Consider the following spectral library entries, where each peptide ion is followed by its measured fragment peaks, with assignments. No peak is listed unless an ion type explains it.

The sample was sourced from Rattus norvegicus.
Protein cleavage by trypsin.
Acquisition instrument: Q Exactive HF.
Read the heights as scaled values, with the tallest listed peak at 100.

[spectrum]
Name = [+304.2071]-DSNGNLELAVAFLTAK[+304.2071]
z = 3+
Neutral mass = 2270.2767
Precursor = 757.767
mz, Rel. Int., label
120.08, 10, imm F
171.11, 2, internal AV
215.14, 3, internal LT
243.13, 6, internal LE
305.21, 4, cleaved tag
420.24, 4, b1
451.32, 32, y1
522.36, 26, y2
621.32, 4, b3
623.40, 39, y3
678.34, 5, b4
718.48, 3, y4-H2O
736.49, 16, y4
775.35, 4, b5-NH3
792.38, 45, b5
865.54, 4, y5-H2O
877.47, 4, a6
883.56, 15, y5
905.46, 49, b6
954.59, 10, y6
1006.51, 3, a7
1017.48, 19, b7-NH3
1034.51, 100, b7
1053.66, 3, y7
1130.56, 7, b8-NH3
1147.59, 45, b8
1201.60, 4, b9-NH3
1218.63, 47, b9
1317.70, 9, b10
1388.73, 3, b11
How sure: secure

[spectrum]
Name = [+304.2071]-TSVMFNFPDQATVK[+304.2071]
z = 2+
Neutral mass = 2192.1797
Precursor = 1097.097
mz, Rel. Int., label
305.21, 17, cleaved tag
341.15, 7, internal PDQ
406.26, 25, b1
451.32, 76, y1
493.29, 32, b2
550.39, 30, y2
564.37, 19, a3
574.35, 10, b3-H2O
592.36, 55, b3
651.44, 41, y3
695.41, 8, a4
722.47, 24, y4
723.40, 69, b4
833.51, 14, y5-NH3
842.48, 13, a5
850.53, 30, y5
870.47, 45, b5
956.51, 18, a6
984.51, 92, b6
1044.60, 9, y7-H2O
1062.61, 100, y7
1088.08, 14, parent-H2O^2
1103.59, 32, a7
1131.58, 84, b7
1209.68, 30, y8
1323.72, 15, y9
1343.66, 23, b9
1542.76, 12, b11
1601.83, 12, y11
2193.19, 95, parent
How sure: secure

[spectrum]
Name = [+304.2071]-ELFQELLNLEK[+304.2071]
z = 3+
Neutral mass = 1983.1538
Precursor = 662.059
mz, Rel. Int., label
120.08, 30, imm F
200.14, 7, internal LN-CO
228.13, 7, internal LN
258.11, 13, internal QE
276.13, 6, internal FQ
305.21, 4, cleaved tag
405.18, 2, internal FQE
434.26, 12, b1
451.32, 34, y1
547.34, 50, b2
562.35, 8, y2-H2O
580.36, 46, y2
666.41, 5, a3
693.45, 16, y3
694.41, 70, b3
790.46, 10, y4-NH3
794.47, 3, a4
807.49, 25, y4
822.47, 48, b4
903.55, 6, y5-NH3
920.57, 8, y5
923.51, 6, a5
934.48, 3, b5-NH3
951.51, 100, b5
1036.60, 3, a6
1064.59, 24, b6
1177.68, 3, b7
How sure: secure